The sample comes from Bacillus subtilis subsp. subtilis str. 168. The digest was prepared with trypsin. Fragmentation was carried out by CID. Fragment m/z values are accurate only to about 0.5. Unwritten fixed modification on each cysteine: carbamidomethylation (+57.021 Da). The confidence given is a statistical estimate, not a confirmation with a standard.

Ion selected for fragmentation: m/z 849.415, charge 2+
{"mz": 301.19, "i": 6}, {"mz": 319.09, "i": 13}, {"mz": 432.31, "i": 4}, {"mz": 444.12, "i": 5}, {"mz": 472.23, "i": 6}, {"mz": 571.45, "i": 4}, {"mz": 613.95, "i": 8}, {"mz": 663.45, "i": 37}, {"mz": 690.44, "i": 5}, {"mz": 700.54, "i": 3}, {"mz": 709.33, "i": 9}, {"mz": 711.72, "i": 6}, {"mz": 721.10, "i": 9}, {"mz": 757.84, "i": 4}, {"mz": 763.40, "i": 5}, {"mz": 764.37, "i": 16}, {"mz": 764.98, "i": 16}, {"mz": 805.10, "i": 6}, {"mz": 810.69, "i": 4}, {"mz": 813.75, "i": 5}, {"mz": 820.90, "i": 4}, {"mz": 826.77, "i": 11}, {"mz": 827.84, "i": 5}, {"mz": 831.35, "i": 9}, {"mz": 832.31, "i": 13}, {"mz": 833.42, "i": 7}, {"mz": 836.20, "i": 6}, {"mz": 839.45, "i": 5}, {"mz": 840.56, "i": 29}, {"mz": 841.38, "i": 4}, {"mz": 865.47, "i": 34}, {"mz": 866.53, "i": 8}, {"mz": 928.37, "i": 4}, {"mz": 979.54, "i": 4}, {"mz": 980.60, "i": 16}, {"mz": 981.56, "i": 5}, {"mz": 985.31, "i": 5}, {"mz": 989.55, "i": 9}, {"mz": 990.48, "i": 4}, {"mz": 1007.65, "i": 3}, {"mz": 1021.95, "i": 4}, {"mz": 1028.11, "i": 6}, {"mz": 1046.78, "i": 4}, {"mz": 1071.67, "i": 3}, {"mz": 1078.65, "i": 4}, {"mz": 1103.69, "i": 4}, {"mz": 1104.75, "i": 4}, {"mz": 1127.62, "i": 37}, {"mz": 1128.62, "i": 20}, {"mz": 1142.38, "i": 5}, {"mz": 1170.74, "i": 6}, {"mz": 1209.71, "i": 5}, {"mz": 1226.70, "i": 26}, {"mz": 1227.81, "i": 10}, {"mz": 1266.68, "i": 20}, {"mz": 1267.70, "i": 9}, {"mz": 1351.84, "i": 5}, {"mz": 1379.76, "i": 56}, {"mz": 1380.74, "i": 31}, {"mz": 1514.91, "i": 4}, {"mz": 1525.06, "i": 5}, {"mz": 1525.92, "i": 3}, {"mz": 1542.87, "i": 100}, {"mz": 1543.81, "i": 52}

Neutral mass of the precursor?
1696.815 Da. Working: subtract the proton mass 1.00728 from the m/z, then multiply by 2.

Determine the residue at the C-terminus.
Histidine, i.e. H.

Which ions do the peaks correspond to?
* 319.09 = y2 +YH
* 432.31 = y3 +L
* 709.33 = y6 +GGY
* 865.47 = y7 +R
* 980.60 = y8 +D
* 1127.62 = y9 +F
* 1226.70 = y10 +V
* 613.95 = y10^2
* 663.45 = y11^2 +V
* 721.10 = y12^2 +D
* 764.37 = y13^2 +S
* 820.90 = y14^2 +I
* 472.23 = b5
* 571.45 = b6 +V
* 833.42 = b8 +FD
* 989.55 = b9 +R
* 1103.69 = b11 +GG
* 1266.68 = b12 +Y
* 1379.76 = b13 +L
* 1542.87 = b14 +Y
* 301.19 = y2-H2O
* 1209.71 = y10-NH3
* 700.54 = b7-H2O
* 1351.84 = a13
* 1514.91 = a14
* 840.56 = parent-H2O^2
* 866.53 = y7+i
* 981.56 = y8+i
* 990.48 = b9+i
* 1128.62 = y9+i
* 1227.81 = y10+i
* 1267.70 = b12+i
* 1380.74 = b13+i
* 1543.81 = b14+i

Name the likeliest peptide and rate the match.
#1 GISDVVFDRGGYLYH - 0.99

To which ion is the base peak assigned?
m/z 1542.87 is assigned as b14, that is, the first 14 residues (GISDVVFDRGGYLY), charge 1+.

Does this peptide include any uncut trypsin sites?
1 missed: after R9.

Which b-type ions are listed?
b5, b6, b8, b9, b11, b12, b13 and b14.